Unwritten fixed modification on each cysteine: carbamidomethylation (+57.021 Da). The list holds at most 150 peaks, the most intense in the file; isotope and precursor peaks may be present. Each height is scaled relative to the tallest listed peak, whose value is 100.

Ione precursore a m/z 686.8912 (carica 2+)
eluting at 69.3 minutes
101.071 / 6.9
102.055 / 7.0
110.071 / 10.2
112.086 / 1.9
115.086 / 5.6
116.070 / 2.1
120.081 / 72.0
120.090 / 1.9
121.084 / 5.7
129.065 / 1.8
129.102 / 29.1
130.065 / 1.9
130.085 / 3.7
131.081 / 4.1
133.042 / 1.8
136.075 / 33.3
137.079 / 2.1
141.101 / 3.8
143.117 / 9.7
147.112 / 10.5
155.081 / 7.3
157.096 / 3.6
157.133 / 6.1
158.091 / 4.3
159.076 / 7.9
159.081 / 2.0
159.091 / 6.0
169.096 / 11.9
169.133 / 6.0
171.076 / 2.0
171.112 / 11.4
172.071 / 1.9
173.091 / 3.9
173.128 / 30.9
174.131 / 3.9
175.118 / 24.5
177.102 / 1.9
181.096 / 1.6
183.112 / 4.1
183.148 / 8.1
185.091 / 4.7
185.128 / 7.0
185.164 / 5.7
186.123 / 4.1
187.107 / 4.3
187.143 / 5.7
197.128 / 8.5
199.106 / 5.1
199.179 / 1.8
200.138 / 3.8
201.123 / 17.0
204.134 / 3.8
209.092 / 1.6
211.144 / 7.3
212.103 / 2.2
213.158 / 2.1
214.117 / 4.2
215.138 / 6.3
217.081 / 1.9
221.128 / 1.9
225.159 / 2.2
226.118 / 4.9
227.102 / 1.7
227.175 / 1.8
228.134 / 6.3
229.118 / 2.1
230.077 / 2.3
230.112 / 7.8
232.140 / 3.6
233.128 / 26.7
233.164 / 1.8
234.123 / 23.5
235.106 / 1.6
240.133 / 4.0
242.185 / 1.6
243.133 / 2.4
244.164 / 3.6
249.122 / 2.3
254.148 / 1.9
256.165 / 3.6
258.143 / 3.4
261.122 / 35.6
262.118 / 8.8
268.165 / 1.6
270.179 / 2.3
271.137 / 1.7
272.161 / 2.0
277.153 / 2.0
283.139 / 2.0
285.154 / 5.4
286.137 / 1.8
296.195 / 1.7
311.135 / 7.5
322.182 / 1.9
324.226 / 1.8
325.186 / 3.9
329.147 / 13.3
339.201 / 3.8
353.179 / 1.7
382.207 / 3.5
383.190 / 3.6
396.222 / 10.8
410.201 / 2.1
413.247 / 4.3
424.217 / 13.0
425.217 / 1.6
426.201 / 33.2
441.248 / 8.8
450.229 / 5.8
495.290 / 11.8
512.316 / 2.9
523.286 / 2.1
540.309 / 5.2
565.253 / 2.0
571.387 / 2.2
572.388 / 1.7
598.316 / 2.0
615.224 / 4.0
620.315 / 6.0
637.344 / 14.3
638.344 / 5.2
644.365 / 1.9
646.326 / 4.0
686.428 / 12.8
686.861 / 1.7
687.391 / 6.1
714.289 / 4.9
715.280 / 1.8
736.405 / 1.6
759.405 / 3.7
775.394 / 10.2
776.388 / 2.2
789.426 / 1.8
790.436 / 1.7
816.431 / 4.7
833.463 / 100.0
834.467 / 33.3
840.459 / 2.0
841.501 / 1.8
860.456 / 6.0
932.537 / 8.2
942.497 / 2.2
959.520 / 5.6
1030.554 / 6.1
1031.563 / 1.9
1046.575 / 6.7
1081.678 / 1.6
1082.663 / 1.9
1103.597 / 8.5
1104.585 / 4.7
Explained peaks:
m/z 112.086: imm(R-NH3)
m/z 120.081: imm(F)
m/z 121.084: imm(F) isotope
m/z 129.102: a2
m/z 157.096: b2
m/z 158.091: y1-NH3
m/z 175.118: y1
m/z 228.134: internal-GLG
m/z 242.185: a3
m/z 268.165: internal-VPA
m/z 270.179: b3
m/z 271.137: internal-GNV
m/z 285.154: internal-LGN
m/z 296.195: internal-VPV
m/z 413.247: a5
m/z 424.217: b5-NH3
m/z 425.217: b5-NH3 isotope
m/z 441.248: b5
m/z 512.316: a6
m/z 523.286: b6-NH3
m/z 540.309: b6
m/z 620.315: y5-NH3
m/z 637.344: y5
m/z 638.344: y5 isotope
m/z 736.405: y6
m/z 816.431: y7-NH3
m/z 833.463: y7
m/z 834.467: y7 isotope
m/z 932.537: y8
m/z 1046.575: y9
m/z 1103.597: y10
Sequence: VGLGNVPVPAFFR
Confidence: 99%
Alternative assignments: -
Molecular formula: C66H101N17O15
Monoisotopic mass: 1371.7663 Da
Error: +1.1 ppm
Matched intensity: 36%
Bond coverage: 8 of 12
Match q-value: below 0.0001
From protein: ABC1 atypical kinase-like domain-containing protein (PHATR_46850, B5Y3Z3)
Species: Phaeodactylum tricornutum
Neutral mass: 1371.768 Da
Residues whose order the peaks leave open: V1-G2, P9-F12

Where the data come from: The biological material was derived from Phaeodactylum tricornutum. Sample details: material: cells. Peptides were produced with trypsin as the protease. Instrument used: Q Exactive Plus.